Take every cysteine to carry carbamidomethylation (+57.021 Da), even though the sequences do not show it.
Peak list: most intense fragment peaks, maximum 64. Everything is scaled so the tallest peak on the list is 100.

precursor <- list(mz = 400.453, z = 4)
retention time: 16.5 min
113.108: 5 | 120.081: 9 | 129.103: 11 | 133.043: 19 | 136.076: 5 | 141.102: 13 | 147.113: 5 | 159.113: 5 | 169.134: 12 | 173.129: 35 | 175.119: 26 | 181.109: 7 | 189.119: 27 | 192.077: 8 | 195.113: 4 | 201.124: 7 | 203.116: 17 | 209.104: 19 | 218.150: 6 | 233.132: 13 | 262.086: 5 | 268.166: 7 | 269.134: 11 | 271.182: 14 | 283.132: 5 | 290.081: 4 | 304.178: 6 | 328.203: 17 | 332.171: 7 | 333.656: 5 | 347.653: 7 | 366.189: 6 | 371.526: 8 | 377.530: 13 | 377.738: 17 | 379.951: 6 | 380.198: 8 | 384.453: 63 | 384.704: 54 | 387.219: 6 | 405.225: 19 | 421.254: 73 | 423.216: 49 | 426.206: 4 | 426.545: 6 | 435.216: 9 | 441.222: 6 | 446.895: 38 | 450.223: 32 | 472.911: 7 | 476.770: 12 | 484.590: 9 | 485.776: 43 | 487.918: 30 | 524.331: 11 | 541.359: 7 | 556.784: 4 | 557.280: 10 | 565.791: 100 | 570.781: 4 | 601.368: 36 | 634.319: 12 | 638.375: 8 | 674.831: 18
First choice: M[Oxidation]LAHCESVNPIRR (very strong, 99%)
Modified residues: oxidation on M1; Formula: C65H111N23O20S2; Monoisotopic mass: 1597.7817 Da; Backbone bonds with an ion: 10 of 12; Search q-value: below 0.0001; Species: Photorhabdus laumondii; Order not shown by the fragments: P10-R12
Fragment annotation: 133.043 is imm C(cam) | 175.119 is y1 | 181.109 is internal AH-CO | 209.104 is internal AH | 233.132 is a2 | 262.086 is internal CE-CO | 268.166 is b3-CH4SO | 271.182 is y4++ | 290.081 is internal CE | 328.203 is y5++ | 377.530 is y9+++ | 377.738 is y6++ | 384.453 is p-CH4SO++++ | 384.704 is p-CH4SO++++ isotope | 405.225 is b4-CH4SO | 421.254 is y7++ | 423.216 is y10+++ | 446.895 is y11+++ | 476.770 is y8-H2O++ | 484.590 is y12+++ | 485.776 is y8++ | 524.331 is y4-NH3 | 541.359 is y4 | 556.784 is y9-H2O++ | 557.280 is y9-NH3++ | 565.791 is y9++ | 634.319 is y10++ | 638.375 is y5-NH3

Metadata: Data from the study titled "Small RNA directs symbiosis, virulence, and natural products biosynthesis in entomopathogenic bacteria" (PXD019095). The analysed material came from Photorhabdus laumondii. Peptides were generated by digestion with trypsin. MS/MS acquired on Q Exactive.